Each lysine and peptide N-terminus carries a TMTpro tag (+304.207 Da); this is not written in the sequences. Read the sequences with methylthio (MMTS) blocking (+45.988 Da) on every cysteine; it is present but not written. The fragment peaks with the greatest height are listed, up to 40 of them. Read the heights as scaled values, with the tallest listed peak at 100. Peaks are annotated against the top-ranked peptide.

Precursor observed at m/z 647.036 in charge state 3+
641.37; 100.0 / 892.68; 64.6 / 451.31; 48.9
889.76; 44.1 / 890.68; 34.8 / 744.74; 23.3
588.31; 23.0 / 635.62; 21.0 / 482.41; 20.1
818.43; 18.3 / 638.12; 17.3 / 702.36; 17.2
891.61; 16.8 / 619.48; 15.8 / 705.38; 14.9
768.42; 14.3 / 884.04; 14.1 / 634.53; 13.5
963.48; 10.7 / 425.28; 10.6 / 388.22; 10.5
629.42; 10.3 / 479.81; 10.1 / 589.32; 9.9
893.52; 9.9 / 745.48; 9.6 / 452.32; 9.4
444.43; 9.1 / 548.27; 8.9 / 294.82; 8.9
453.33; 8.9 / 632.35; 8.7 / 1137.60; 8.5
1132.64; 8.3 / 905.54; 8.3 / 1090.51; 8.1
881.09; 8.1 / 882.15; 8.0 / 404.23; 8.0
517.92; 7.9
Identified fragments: y1 +K = 451.31; y2 +H = 588.31; y2^2+ = 294.82; y3 +N = 702.36; y4^2+ +F = 425.28; y5 +N = 963.48; y5^2+ = 482.41; y6^2+ +A = 517.92; y11^2+ = 768.42; b1 +V = 404.23; b4 +TEA = 705.38; b5 +L = 818.43; b6 +S = 905.54; b8 +AN = 1090.51; b9^2+ +F = 619.48; b11^2+ +NH = 744.74; b6-18^2+ = 444.43; b7-18^2+ = 479.81; p-18^3+ = 641.37; y1 isotope = 452.32; y2 isotope = 589.32
Rank 1: VTEALSANFNHK (confidence 99%)
PTMs: only the fixed ones; Molecular formula: C74[13C]14H141N19[15N]4O25; Intensity explained: 55%; Backbone bonds with an ion: 9 of 11; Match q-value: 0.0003; From protein: Lysine-specific demethylase 5A (KDM5A, P29375); Observed mass: 1938.086 Da

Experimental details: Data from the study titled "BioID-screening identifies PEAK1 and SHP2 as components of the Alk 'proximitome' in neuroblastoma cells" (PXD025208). The sample derives from Homo sapiens. Recorded for this sample: strain: neuroblastoma cell line expressing inducible ALK-BirA*; material: cells; extract: streptavidin pull-down of biotinylated proteins. Enzyme used for proteolysis: trypsin. Setup: Orbitrap Fusion Lumos, CID. Low-resolution MS/MS; allow 0.5 m/z on fragment masses.